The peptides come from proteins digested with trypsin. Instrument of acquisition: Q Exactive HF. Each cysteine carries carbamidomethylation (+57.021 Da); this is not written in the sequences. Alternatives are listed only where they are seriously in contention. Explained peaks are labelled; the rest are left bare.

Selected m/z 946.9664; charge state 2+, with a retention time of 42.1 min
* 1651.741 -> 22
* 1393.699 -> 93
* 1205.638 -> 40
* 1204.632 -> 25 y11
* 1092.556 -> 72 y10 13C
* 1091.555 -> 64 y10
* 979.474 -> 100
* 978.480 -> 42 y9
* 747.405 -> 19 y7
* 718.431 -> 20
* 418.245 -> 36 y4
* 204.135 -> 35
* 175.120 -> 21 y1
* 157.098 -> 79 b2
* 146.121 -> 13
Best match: GVESQGMLLCASLEGVSR
Probability: 90%
Alternative assignments: none
Modifications: only the fixed ones
Formula: C77H133N23O28S2
Calculated monoisotopic mass: 1891.9132 Da
Cleavages seen: 7 of 17
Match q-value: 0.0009